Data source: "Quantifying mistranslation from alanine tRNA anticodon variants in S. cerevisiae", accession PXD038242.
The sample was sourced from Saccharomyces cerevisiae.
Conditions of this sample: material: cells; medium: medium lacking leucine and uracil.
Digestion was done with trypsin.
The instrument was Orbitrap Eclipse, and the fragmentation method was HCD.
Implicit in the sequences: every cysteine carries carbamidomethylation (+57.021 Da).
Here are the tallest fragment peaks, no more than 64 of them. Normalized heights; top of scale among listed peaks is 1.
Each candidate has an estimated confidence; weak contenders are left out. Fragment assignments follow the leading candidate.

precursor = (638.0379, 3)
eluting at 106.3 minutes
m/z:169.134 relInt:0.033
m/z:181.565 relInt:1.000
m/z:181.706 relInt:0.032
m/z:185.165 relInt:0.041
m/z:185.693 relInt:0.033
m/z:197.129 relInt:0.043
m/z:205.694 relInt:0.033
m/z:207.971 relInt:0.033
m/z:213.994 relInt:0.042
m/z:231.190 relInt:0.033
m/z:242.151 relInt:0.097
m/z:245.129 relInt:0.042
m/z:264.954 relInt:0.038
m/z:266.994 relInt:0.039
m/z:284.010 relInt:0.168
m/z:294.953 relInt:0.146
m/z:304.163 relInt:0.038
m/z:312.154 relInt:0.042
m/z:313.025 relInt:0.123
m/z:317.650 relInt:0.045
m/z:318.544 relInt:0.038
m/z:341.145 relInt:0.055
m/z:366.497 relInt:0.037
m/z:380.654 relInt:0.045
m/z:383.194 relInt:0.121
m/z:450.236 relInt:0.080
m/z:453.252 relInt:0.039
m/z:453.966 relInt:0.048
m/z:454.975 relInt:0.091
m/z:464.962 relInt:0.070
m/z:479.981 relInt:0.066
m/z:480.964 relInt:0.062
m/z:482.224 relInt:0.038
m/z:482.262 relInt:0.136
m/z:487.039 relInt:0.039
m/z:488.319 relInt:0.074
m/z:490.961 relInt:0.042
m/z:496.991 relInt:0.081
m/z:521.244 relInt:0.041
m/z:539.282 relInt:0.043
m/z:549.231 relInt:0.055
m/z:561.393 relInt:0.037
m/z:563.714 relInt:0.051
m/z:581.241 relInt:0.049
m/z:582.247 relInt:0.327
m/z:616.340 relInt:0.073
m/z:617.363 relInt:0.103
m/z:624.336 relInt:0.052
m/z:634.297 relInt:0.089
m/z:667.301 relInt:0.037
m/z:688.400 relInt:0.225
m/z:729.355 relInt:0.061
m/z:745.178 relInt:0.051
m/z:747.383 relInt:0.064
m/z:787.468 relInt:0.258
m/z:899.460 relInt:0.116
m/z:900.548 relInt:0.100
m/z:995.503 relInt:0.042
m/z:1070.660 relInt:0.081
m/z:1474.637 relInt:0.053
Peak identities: 787.468 -> y7 | 688.400 -> y6 | 899.460 -> b8 | 617.363 -> y5 | 900.548 -> y8 | 242.151 -> b2 | 1070.660 -> y10 | 450.236 -> b8²⁺ | 488.319 -> y4 | 729.355 -> b6 | 341.145 -> internal PEN | 624.336 -> internal PENIGL
Sequence: AK[+42.0106]FPENIGLLVAETVLR (strong); else [+42.0106]-AKFPENIGLLVAETVLR (very weak)
The doubt is over which residue is modified.
Precursor mass error: +4.7 ppm
Explained intensity: 25%
Backbone bonds with an ion: 9 of 16
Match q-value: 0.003
Observed mass: 1911.092 Da